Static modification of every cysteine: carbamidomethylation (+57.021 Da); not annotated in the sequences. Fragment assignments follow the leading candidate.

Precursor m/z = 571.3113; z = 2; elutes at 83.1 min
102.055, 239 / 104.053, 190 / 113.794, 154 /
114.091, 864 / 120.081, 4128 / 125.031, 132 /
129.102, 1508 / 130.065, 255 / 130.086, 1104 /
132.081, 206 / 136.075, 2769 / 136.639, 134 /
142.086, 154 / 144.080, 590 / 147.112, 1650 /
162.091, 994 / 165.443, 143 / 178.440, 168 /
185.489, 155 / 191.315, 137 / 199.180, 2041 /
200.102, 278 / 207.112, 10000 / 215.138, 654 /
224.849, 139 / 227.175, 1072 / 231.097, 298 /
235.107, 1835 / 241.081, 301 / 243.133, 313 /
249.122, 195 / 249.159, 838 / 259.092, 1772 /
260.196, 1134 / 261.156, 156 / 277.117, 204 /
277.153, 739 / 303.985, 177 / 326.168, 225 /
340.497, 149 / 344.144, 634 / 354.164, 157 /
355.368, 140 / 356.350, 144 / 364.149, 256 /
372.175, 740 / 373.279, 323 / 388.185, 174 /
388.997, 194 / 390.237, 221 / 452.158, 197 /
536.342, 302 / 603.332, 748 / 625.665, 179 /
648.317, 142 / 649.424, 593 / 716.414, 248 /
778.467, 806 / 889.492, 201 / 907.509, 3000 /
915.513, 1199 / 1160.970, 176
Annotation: 147.112 -> y(1); 260.196 -> y(2); 373.279 -> y(3); 536.342 -> y(4); 649.424 -> y(5); 778.467 -> y(6); 907.509 -> y(7); 235.107 -> b(2); 364.149 -> b(3); 129.102 -> y(1)-H2O; 130.086 -> y(1)-NH3; 889.492 -> y(7)-H2O; 207.112 -> a(2); 199.180 -> internal-IL-CO; 215.138 -> internal-EI-CO; 227.175 -> internal-IL; 231.097 -> internal-EE-CO; 241.081 -> internal-EE-H2O; 243.133 -> internal-EI; 249.122 -> internal-FE-CO; 249.159 -> internal-IY-CO; 259.092 -> internal-EE; 277.117 -> internal-FE; 277.153 -> internal-IY; 354.164 -> internal-EEI-H2O; 372.175 -> internal-EEI; 390.237 -> internal-IYI; 102.055 -> immonium E; 120.081 -> immonium F; 136.075 -> immonium Y
Best hit: SFEEIYILK - 0.99
Formula: C55H84N10O16; Precursor error: +1.2 ppm

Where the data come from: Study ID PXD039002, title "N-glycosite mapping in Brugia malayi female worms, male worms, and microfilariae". The sample material stems from Brugia malayi. The sample: material: whole worms; time: adult female; treatment: PNGase F deglycosylation in 18O water; extract: total tryptic peptides (no enrichment). Digest: trypsin. Recorded with HCD fragmentation (instrument: Q Exactive).